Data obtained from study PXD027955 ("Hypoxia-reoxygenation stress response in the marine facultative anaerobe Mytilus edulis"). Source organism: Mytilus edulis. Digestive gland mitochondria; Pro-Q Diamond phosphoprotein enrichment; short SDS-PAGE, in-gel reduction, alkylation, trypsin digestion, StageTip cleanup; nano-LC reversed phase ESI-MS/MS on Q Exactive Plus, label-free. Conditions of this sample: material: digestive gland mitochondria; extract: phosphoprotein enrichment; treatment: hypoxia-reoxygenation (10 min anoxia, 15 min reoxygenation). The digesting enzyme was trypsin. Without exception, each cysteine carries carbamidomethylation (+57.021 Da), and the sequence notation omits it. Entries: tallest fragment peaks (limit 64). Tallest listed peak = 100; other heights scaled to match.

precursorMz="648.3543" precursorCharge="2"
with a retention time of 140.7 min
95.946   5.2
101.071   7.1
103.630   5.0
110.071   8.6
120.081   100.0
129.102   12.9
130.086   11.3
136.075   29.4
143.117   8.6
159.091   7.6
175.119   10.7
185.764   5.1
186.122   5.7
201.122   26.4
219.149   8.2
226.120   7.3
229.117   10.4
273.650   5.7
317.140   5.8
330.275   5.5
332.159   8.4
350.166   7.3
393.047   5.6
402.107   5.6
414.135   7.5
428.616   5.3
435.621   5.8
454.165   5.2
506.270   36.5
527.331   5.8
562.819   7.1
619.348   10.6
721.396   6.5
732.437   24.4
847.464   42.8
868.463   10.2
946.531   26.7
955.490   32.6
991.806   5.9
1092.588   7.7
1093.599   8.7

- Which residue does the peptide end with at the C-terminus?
  Arginine (R).

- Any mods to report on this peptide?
  No, none to report.

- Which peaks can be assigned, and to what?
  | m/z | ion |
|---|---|
| 120.081 | immonium F |
| 175.119 | y(1) |
| 201.122 | DL-CO internal |
| 229.117 | DL internal |
| 332.159 | b(3)-H2O |
| 350.166 | b(3) |
| 506.270 | y(4) |
| 619.348 | y(5) |
| 732.437 | y(6) |
| 847.464 | y(7) |
| 946.531 | y(8) |
| 1093.599 | y(9) |

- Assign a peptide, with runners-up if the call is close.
  TTFVDLLPFSR [almost certain]

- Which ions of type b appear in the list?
  b3.

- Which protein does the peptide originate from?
  Cytochrome P450 (MEDL_28191, A0A8S3S5J1), residues 1068 to 1078.

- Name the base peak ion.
  m/z: 120.081 | Ion: immonium F | Description: the immonium ion of phenylalanine